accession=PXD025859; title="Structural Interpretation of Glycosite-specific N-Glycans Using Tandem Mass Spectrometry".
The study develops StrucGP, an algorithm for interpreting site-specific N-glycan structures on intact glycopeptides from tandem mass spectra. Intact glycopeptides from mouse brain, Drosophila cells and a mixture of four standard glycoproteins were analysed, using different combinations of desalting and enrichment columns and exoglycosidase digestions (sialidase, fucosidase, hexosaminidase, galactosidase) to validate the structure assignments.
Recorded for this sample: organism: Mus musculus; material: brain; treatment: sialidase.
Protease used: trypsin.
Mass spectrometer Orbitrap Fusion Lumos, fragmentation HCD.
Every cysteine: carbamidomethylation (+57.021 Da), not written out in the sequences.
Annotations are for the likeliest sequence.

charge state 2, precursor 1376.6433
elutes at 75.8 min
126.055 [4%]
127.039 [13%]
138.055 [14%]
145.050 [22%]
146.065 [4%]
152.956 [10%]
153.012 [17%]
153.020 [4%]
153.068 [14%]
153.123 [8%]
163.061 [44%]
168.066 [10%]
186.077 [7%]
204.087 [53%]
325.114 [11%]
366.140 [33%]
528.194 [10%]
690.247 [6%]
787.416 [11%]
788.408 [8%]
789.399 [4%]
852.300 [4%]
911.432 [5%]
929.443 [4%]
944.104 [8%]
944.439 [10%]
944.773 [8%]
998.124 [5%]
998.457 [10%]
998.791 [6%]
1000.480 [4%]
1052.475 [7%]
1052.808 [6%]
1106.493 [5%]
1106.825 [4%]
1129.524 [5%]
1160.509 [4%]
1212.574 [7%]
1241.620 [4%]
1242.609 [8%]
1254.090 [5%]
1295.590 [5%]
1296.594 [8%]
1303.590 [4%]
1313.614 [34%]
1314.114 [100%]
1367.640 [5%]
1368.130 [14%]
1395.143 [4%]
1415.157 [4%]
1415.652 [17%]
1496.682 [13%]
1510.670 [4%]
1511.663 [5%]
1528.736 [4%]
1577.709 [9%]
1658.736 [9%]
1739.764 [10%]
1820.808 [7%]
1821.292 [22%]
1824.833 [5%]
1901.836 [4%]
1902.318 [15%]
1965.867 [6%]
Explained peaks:
788.408  y7
1295.590  y11
1510.670  y13 +TN
929.443  b8
1000.480  b9 +A
1129.524  b10 +E
1242.609  b11 +I
1528.736  b14 +TNA
1303.590  b23^2
911.432  b8-H2O
1367.640  precursor-H2O^2
1368.130  precursor-NH3^2
1296.594  y11+i
1511.663  y13+i
Best hit: AYHEQ(deam)LSVAEITNACFEPANQ(deam)MVK
Reliability: 0.20
Other possibilities: AYHEQ(deam)LSVAEITNACFEPAN(deam)QMVK - 0.05; none of these - 0.75
Too few site-determining ions to place the modification firmly.